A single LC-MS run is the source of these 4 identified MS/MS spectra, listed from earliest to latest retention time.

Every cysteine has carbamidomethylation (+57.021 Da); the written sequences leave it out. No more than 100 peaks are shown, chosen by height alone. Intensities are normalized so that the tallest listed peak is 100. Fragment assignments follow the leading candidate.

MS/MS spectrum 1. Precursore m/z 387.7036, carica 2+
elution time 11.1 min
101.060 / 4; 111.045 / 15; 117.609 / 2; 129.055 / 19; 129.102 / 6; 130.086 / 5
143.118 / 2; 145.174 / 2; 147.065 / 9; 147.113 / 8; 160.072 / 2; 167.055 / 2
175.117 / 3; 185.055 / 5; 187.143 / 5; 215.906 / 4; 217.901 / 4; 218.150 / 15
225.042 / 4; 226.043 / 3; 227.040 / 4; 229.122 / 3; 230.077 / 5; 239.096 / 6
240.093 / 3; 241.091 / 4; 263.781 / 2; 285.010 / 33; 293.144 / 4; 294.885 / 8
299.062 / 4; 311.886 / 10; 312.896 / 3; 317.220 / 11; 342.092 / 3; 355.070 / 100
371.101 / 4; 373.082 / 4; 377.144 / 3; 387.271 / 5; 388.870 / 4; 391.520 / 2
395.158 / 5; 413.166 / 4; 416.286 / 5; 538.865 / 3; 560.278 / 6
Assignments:
- y1-H2O, 129.102
- y1-NH3, 130.086
- y1, 147.113
- y2, 218.150
- b2, 230.077
- y3, 317.220
- b3-NH3, 342.092
- y4, 416.286
Match: DNEVVAK
Assignment confidence: 90%
Mods: none; Elemental formula: C32H55N9O13; Error: +0.9 ppm; Intensity explained: 16%; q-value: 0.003; Source protein: Large ribosomal subunit protein bL17 (rplQ, Q9KP09); Position in protein: 72-78; Protein's organism: Vibrio cholerae

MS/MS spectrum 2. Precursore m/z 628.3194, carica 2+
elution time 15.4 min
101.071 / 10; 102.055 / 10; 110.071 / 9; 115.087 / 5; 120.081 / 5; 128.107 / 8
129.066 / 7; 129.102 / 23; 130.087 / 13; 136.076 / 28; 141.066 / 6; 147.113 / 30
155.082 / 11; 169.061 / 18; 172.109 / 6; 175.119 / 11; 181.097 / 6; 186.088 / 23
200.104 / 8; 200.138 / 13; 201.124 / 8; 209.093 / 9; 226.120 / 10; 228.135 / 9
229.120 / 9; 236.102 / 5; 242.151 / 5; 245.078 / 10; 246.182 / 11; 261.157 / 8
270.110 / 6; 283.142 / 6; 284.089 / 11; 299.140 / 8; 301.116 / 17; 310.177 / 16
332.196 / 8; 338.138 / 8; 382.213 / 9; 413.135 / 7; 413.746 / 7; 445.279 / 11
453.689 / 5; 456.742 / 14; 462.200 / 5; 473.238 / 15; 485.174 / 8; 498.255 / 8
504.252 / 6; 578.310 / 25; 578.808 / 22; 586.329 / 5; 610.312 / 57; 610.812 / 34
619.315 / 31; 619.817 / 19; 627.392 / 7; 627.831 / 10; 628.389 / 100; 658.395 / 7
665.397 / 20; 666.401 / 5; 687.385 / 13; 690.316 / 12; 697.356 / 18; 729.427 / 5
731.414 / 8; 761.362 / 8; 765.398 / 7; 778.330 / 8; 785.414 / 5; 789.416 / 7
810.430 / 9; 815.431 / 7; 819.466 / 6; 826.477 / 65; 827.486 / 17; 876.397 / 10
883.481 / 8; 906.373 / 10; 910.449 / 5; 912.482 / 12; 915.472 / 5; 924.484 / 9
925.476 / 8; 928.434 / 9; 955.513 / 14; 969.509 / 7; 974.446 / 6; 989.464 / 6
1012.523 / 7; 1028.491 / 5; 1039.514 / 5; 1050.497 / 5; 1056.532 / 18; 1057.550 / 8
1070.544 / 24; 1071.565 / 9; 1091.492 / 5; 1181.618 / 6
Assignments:
- a1, 101.071
- y1-H2O, 129.102
- y1-NH3, 130.087
- Y immonium, 136.076
- y1, 147.113
- a2, 172.109
- b2, 200.104
- b3-NH3, 270.110
- GPQ internal, 283.142
- y2, 310.177
- y7 2+, 456.742
- y3, 473.238
- y4, 586.329
- precursor-H2O 2+, 619.315
- precursor-H2O 2+ 13C, 619.817
- y5, 687.385
- b8-H2O, 765.398
- y6, 815.431
- y7, 912.482
- y8, 969.509
- y9-NH3, 1039.514
- y9, 1056.532
Match: QASGPQTIYYK
Assignment confidence: 99%
Mods: none; Elemental formula: C57H86N14O18; Error: -0.2 ppm; Intensity explained: 24%; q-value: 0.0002; Source protein: Gonadoliberin III-related protein (VC_1161, Q9KSU5); Position in protein: 101-111; Protein's organism: Vibrio cholerae

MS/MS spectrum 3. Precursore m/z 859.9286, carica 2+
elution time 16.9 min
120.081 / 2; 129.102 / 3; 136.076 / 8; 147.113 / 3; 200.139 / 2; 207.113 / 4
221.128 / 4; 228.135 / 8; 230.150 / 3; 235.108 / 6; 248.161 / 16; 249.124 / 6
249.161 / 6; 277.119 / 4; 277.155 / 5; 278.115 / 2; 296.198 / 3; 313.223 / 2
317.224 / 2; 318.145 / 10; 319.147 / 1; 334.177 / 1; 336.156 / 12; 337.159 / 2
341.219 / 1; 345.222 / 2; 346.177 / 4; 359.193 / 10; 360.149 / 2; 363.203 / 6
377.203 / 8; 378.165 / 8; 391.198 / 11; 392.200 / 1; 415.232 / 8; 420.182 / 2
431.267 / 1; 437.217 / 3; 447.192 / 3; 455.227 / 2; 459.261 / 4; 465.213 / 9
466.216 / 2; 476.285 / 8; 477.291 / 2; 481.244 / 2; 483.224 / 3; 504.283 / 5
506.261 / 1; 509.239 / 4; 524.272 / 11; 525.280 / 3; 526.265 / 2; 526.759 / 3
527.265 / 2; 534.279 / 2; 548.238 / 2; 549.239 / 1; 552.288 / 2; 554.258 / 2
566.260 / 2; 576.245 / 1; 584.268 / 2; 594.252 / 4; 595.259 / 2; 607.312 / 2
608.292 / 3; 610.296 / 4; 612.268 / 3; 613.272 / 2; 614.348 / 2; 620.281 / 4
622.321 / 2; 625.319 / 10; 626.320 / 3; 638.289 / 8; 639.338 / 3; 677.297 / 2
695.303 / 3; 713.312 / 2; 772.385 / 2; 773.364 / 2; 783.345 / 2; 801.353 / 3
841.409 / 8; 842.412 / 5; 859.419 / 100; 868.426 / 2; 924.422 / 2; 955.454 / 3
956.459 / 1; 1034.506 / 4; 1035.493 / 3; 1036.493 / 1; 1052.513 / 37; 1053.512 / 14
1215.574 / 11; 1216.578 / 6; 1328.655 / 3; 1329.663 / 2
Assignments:
- y1-H2O, 129.102
- Y immonium, 136.076
- y1, 147.113
- a3, 200.139
- b3, 228.135
- GIY internal, 334.177
- a4, 363.203
- b4, 391.198
- b4 13C, 392.200
- y4, 415.232
- a5, 476.285
- a5 13C, 477.291
- b5, 504.283
- y10 2+, 526.759
- y10 2+ 13C, 527.265
- y5, 552.288
- y11 2+, 608.292
- PSTQSH internal, 638.289
- y8, 868.426
- y9, 955.454
- y9 13C, 956.459
- y10-H2O, 1034.506
- y10-NH3, 1035.493
- y10-NH3 13C, 1036.493
- y10, 1052.513
- y10 13C, 1053.512
- y11, 1215.574
- y11 13C, 1216.578
- y12, 1328.655
- y12 13C, 1329.663
Match: GGIYLYPSTQSHPNGK
Assignment confidence: 99%
Mods: none; Elemental formula: C77H115N21O24; Error: +0.2 ppm; Intensity explained: 33%; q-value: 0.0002; Source protein: Fructose-1,6-bisphosphatase class 1 (fbp, Q9KP35); Position in protein: 259-274; Protein's organism: Vibrio cholerae

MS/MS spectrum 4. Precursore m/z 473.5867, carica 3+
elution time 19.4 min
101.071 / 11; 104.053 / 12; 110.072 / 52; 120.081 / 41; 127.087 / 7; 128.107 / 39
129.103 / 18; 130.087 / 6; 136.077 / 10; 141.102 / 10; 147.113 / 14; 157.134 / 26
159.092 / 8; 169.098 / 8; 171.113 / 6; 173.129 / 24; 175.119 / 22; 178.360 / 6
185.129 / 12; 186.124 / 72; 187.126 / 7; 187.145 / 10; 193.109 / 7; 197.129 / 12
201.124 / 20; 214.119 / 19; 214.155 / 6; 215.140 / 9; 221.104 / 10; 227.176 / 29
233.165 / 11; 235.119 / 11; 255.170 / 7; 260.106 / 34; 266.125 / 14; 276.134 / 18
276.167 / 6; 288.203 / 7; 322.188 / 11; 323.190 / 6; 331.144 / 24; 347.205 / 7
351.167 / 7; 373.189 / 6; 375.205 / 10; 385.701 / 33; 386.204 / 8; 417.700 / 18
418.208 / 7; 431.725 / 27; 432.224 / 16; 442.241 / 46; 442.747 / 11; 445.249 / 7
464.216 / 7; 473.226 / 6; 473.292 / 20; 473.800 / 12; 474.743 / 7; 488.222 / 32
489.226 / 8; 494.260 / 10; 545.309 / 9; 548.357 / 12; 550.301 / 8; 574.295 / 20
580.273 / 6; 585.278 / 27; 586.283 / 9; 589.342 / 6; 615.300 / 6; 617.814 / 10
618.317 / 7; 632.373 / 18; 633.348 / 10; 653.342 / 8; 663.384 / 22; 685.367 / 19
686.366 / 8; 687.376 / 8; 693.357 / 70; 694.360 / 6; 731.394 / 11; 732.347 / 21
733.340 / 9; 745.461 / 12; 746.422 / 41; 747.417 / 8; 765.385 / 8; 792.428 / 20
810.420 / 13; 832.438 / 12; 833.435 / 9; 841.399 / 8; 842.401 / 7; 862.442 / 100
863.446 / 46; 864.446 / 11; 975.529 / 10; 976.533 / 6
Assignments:
- Q immonium, 101.071
- M immonium, 104.053
- F immonium, 120.081
- a2, 157.134
- y1, 175.119
- b2, 185.129
- y2, 322.188
- y7 2+, 431.725
- y7 2+ 13C, 432.224
- y4, 580.273
- y10 2+, 617.814
- y10 2+ 13C, 618.317
- y11 2+, 653.342
- y6, 765.385
- y7, 862.442
- y7 13C, 863.446
- y7 13C2, 864.446
- y8, 975.529
- y8 13C, 976.533
Match: LAMQIPGKEEFR
Assignment confidence: 99%
Mods: none; Elemental formula: C63H103N17O18S; Error: -0.4 ppm; Intensity explained: 24%; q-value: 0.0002; Source protein: 2,4-dienoyl-CoA reductase (VC_1993, Q9KQK5); Position in protein: 413-424; Protein's organism: Vibrio cholerae

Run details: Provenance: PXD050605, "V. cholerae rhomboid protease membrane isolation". Taxon: Vibrio cholerae O1 biovar El Tor str. N16961. Recorded for this sample: strain: N16961; material: membrane fraction; fraction: gel band 10. Protease for the digest: trypsin. Which instrument? Orbitrap Fusion Lumos.